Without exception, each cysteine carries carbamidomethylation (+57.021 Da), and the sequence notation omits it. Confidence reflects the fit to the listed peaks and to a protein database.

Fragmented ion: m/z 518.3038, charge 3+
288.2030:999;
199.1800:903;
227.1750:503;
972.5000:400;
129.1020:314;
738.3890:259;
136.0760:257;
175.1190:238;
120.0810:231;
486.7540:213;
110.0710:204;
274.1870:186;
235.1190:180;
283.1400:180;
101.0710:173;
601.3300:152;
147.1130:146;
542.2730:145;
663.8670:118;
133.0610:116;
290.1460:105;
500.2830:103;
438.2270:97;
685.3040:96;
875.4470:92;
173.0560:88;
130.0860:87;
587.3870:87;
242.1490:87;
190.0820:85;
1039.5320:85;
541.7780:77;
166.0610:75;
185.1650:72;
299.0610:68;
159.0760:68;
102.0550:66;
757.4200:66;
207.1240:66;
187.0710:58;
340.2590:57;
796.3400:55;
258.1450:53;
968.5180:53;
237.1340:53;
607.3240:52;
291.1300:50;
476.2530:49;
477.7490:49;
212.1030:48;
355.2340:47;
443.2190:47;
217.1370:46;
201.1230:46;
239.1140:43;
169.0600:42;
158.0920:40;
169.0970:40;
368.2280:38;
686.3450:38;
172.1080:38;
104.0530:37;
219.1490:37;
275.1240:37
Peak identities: {"101.0710": "immonium Q", "110.0710": "immonium H", "158.0920": "y1-NH3", "175.1190": "y1", "199.1800": "a2", "207.1240": "PH-CO internal", "227.1750": "b2", "235.1190": "PH internal", "239.1140": "HT internal", "242.1490": "IQ internal", "275.1240": "HH internal", "288.2030": "y2", "340.2590": "b3", "355.2340": "LIQ internal", "438.2270": "y7^2+", "477.7490": "y8-H2O^2+", "486.7540": "y8^2+", "500.2830": "y4", "541.7780": "y9-H2O^2+", "542.2730": "y9-NH3^2+", "601.3300": "y5", "607.3240": "y10^2+", "663.8670": "y11^2+", "685.3040": "PHHTPD internal", "738.3890": "y6", "875.4470": "y7", "972.5000": "y8"}
Rank 1: LLLIQPHHTPDLR
Posterior probability: 99%
Modified residues: none; Monoisotopic mass: 1551.8885 Da; Error: +0.7 ppm; Matched intensity: 63%; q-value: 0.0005; Neutral mass: 1551.890 Da; Cleavage: one end was not made by the enzyme; Order not fixed by the main ion series: I4-Q5, P10-D11

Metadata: Protein cleavage by trypsin. The measurements were made on Q Exactive HF-X.